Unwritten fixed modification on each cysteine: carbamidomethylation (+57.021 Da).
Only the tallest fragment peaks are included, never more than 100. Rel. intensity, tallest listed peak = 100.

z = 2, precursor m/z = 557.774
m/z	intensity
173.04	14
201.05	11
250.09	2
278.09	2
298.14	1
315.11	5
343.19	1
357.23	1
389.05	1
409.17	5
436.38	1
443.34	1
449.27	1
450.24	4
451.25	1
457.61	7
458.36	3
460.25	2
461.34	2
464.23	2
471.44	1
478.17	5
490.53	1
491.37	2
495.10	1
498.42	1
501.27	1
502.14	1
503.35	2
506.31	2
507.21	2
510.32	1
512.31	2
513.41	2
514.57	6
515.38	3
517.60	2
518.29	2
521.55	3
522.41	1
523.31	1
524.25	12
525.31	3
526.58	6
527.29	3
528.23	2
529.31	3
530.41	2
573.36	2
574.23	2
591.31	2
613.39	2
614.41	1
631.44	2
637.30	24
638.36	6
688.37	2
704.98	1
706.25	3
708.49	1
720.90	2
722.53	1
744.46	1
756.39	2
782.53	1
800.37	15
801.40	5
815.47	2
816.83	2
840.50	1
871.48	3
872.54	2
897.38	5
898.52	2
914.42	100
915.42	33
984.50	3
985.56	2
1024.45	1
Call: TVNYIDFDK
ID confidence: confident
Chemical formula: C51H75N11O17 | Monoisotopic mass: 1113.5342 Da | Share of listed intensity explained: 68% | Cleavages seen: 5 of 8 | Residues whose order the peaks leave open: T1-V2, F7-K9
Peak identities:
173.04	a2
201.05	b2
315.11	b3
409.17	y3
450.24	a4
460.25	b4-H2O
478.17	b4
524.25	y4
525.31	y4 M+1
573.36	b5-H2O
637.30	y5
638.36	y5 M+1
706.25	b6
800.37	y6
801.40	y6 M+1
897.38	y7-NH3
898.52	y7-NH3 M+1
914.42	y7
915.42	y7 M+1

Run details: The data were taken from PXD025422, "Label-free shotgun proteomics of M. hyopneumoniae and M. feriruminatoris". Species listed for the study: Mesomycoplasma hyopneumoniae 232 and Mycoplasma feriruminatoris. Washed cell pellets lysed in urea or SDS (FASP) buffer, reduced, alkylated, digested with Lys-C then trypsin, C18 desalted; nanoLC C18 120 min gradient on LTQ-Orbitrap Velos Pro, positive DDA top-20 CID. Conditions of this sample: strain: 232; material: cells; medium: Hayflick medium without glucose with 0.5% sodium pyruvate; time: 48 h growth. Digestion protease: trypsin. MS/MS on LTQ Orbitrap Velos, fragmentation by CID. Low-resolution MS/MS; allow 0.5 m/z on fragment masses.